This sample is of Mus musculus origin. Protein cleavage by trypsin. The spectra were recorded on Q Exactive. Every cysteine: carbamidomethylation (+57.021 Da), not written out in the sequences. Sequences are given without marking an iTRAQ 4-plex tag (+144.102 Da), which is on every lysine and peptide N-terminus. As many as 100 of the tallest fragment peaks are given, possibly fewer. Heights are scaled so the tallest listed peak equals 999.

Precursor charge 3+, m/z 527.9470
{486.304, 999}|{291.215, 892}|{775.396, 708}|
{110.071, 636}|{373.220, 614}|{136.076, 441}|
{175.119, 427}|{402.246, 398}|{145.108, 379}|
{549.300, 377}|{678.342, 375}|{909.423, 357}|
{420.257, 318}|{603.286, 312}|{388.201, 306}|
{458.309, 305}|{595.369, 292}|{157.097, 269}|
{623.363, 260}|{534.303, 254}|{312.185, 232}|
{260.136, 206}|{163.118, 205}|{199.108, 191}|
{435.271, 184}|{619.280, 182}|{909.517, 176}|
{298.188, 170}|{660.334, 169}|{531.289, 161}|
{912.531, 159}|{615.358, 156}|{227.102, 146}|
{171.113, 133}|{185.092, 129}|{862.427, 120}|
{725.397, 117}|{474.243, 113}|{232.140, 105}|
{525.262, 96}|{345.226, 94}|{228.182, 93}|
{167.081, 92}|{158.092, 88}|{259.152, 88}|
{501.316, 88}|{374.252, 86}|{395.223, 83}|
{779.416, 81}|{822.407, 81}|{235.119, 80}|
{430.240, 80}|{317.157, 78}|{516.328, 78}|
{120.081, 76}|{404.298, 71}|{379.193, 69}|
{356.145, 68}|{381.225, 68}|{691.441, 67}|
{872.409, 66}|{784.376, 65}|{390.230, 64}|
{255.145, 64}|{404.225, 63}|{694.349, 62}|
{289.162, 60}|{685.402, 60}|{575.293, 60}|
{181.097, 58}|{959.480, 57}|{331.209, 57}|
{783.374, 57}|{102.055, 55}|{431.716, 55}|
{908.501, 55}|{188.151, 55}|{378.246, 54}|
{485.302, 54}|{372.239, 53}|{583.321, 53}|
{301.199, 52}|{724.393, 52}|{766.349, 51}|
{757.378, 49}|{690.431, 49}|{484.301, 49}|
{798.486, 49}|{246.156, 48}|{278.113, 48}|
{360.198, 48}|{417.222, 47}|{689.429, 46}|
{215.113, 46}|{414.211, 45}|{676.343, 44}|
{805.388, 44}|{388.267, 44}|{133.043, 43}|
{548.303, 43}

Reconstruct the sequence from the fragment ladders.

Precursor: m/z 527.9470; charge: 3+; neutral mass: 1580.819 Da.

y ladder from the C-terminus, baseline water + proton = 19.018:
y1 291.215: +272.197 = K(+144.10)
y2 420.257: +129.042 = E
y3 549.300: +129.043 = E
y4 678.342: +129.042 = E
y5 775.396: +97.054 = P
y6 862.427: +87.031 = S
y7 959.480: +97.053 = P
Whole peptide (MH+) minus the last y ion: 622.35 = an unresolved gap

b series, read from the N-terminus, beginning at a proton (1.007):
b1 260.136: +259.129 = D with the terminal +144.10
b2 373.220: +113.084 = L/I
b3 486.304: +113.084 = L/I
b4 623.363: +137.059 = H

With a calculated mass of 1580.829 Da, DLLHPSPEEEK is the matched peptide. The ladders do not distinguish L from I.

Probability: 99%
Ions assigned:
immonium E 102.055
immonium H 110.071
cleaved tag 145.108
int. PS-CO 157.097
int. PS-H2O 167.081
int. PS 185.092
int. PE-CO 199.108
int. PE 227.102
a1 232.140
int. HP 235.119
b1 260.136
y1 291.215
b4²⁺ 312.185
a2 345.226
int. PEE 356.145
b2 373.220
y5-H2O²⁺ 379.193
y5²⁺ 388.201
b6-H2O²⁺ 395.223
y2-H2O 402.246
b6²⁺ 404.225
y2 420.257
y6²⁺ 431.716
a3 458.309
b3 486.304
y3-H2O 531.289
y3 549.300
a4 595.369
b4 623.363
y4-H2O 660.334
y4 678.342
y5-H2O 757.378
y5 775.396
y6 862.427
y7 959.480